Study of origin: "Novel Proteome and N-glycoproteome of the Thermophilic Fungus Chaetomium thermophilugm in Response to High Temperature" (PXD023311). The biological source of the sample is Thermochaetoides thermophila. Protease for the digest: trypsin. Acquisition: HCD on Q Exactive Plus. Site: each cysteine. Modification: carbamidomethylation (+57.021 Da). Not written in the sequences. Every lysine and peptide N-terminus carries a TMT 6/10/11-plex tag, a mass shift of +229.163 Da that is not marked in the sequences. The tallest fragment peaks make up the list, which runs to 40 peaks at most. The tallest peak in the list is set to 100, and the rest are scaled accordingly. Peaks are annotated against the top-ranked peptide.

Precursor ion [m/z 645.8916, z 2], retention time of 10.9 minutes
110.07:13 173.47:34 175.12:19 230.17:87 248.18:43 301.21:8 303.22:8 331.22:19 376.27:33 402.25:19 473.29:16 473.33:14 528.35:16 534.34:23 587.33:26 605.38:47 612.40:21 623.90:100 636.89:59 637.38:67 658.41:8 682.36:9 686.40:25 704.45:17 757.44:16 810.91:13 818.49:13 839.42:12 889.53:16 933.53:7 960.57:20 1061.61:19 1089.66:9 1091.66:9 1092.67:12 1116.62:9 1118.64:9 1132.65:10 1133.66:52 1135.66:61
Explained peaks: y1 +K 376.27; y3 +GT 534.34; y4 +A 605.38; y5 +V 704.45; y6 +N 818.49; y7 +A 889.53; y8 +A 960.57; b1 +T 331.22; b2 +A 402.25; b3 +A 473.29; b4 +N 587.33; b5 +V 686.40; b6 +A 757.44; a1 303.22; a5 658.41; parent-H2O++ 636.89; tag ion 230.17; parent-H2O++ isotope 637.38
ID: TAANVAGTK (very high)
Modified residues: only the fixed ones
Monoisotopic mass: 1289.7709 Da
Precursor mass error: -1.7 ppm
Explained intensity: 51%
Observed mass: 1289.769 Da